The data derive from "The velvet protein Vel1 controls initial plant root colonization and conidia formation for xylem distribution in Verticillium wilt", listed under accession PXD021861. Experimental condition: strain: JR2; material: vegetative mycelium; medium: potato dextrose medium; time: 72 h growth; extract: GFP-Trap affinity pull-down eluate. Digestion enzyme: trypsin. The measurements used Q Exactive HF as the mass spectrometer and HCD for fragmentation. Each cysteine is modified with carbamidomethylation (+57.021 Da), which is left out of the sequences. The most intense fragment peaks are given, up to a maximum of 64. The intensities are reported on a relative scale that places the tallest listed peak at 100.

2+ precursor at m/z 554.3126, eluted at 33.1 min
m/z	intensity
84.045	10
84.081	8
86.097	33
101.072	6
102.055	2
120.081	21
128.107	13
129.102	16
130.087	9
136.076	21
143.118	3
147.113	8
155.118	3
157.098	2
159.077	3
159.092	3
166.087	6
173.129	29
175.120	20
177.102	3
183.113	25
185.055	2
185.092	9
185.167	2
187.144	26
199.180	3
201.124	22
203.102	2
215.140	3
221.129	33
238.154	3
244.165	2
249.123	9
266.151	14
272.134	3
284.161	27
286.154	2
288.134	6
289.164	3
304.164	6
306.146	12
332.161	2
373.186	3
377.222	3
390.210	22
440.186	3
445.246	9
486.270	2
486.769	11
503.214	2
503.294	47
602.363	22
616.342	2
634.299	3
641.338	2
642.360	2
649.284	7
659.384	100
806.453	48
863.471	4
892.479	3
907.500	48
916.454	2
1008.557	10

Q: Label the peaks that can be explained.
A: y1+ +R at 175.12, y2+ +N at 289.16, y3+ +T at 390.21, y4+ +L at 503.29, y5+ +V at 602.36, y6+ +G at 659.38, y7+ +F at 806.45, y8+ +T at 907.50, y9+ +T at 1008.56, b2+ +VT at 201.12, y2-NH3+ at 272.13, y3-NH3+ at 373.19, y4-NH3+ at 486.27, y6-NH3+ at 642.36, y8-H2O++ at 445.25, b2-H2O+ at 183.11, b3-H2O+ at 284.16, a2+ at 173.13, internal GV-CO at 129.10, internal GV at 157.10, internal TT-H2O at 185.09, internal LT-CO at 187.14, internal TT at 203.10, internal LT at 215.14, internal TF-CO at 221.13, internal TF at 249.12, internal TFG-H2O at 288.13, internal FGV at 304.16, internal TFG at 306.15, imm. L/I at 86.10, imm. F at 120.08

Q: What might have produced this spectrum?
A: VTTFGVLTNR (0.99)

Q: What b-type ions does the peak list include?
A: b2.

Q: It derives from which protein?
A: Endonuclease/exonuclease/phosphatase domain-containing protein (BJF96_g9246, A0A2J8FC20), residues 260 to 269.